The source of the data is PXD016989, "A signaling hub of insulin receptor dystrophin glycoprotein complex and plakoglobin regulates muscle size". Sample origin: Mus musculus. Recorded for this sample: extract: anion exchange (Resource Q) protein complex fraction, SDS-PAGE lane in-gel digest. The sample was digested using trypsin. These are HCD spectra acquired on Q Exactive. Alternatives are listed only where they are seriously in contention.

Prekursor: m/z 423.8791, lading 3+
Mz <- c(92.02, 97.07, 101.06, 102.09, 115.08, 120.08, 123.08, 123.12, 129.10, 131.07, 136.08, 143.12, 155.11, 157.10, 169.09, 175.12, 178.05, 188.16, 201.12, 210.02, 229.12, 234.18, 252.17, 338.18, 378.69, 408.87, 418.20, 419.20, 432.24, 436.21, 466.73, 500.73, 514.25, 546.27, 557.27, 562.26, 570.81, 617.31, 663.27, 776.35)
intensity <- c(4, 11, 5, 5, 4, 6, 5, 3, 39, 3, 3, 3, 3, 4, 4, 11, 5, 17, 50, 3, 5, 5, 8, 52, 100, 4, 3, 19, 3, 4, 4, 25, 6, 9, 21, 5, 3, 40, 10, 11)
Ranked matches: {"[+27.9949]-KLEDFRDYR": "more likely than not, 65%", "K[+27.9949]LEDFRDYR": "less likely, 20%"}
Neutral mass: 1268.615 Da
Ion assignments, assuming the first:
120.08 → imm. F
129.10 → a1
136.08 → imm. Y
157.10 → b1
175.12 → y1
252.17 → b2-H2O
338.18 → y2
378.69 → y5++
418.20 → parent-NH3+++
419.20 → int(DFR)
436.21 → y6++
466.73 → b7++
500.73 → y7++
514.25 → b4
557.27 → y8++